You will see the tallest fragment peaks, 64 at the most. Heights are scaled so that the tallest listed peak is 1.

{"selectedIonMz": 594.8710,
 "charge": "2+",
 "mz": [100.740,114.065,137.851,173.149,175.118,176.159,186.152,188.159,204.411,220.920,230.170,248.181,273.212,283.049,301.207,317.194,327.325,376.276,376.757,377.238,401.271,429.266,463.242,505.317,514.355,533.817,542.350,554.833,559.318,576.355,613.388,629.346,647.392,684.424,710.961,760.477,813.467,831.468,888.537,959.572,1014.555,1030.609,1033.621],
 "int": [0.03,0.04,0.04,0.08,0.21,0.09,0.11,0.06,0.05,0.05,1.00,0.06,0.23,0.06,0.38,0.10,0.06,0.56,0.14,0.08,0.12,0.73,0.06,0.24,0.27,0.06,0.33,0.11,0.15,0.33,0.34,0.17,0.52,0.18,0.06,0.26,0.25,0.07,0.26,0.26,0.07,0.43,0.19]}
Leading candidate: [+229.1629]-AQIAAEK[+229.1629], 99%
Precursor error: -0.4 ppm; Intensity explained: 68%; Backbone bonds with an ion: 6 of 6; Taxon: Canis lupus; Precursor neutral mass: 1187.727 Da; Stretches of unproven order: none
Interpreted peaks: 376.276 (y1 +K[+229.1629]) | 505.317 (y2 +E) | 576.355 (y3 +A) | 647.392 (y4 +A) | 760.477 (y5 +I) | 888.537 (y6 +Q) | 301.207 (b1 +[+229.1629]-A) | 429.266 (b2 +Q) | 542.350 (b3 +I) | 613.388 (b4 +A) | 684.424 (b5 +A) | 813.467 (b6 +E) | 273.212 (a1) | 401.271 (a2) | 514.355 (a3) | 230.170 (tag ion)

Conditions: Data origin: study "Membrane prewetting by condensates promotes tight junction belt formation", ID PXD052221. Species: Canis lupus familiaris. Sample conditions: strain: MDCK-II. Proteolysis was carried out with trypsin. Measured on Orbitrap Fusion Lumos.